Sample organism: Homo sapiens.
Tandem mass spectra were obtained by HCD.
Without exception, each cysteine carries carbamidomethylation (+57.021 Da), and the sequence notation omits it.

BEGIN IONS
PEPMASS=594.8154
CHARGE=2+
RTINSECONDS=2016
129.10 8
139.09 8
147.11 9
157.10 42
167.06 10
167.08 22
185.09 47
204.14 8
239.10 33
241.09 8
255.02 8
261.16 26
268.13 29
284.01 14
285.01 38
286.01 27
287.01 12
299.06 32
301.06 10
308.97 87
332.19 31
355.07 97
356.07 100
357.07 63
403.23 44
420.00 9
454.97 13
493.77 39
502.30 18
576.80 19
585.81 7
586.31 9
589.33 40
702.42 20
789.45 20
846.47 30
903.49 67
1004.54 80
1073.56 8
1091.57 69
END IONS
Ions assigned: 147.11 [y1 +K] | 204.14 [y2 +G] | 261.16 [y3 +G] | 332.19 [y4 +A] | 403.23 [y5 +A] | 502.30 [y6 +V] | 589.33 [y7 +S] | 702.42 [y8 +L] | 789.45 [y9 +S] | 846.47 [y10 +G] | 903.49 [y11 +G] | 1004.54 [y12 +T] | 1091.57 [y13 +S] | 185.09 [b2 +PS] | 129.10 [y1-H2O] | 493.77 [y12-H2O 2+] | 1073.56 [y13-H2O] | 167.08 [b2-H2O] | 268.13 [b3-H2O] | 157.10 [a2] | 585.81 [p-H2O 2+] | 586.31 [p-H2O 2+ isotope]
Matches:
1) PSTGGSLSVAAGGK (prob. 0.99)
Modifications: none; Cleavages seen: 13 of 13; Source protein: Charged multivesicular body protein 2a (CHMP2A, O43633); Protein positions: 183-196; Measured neutral mass: 1187.616 Da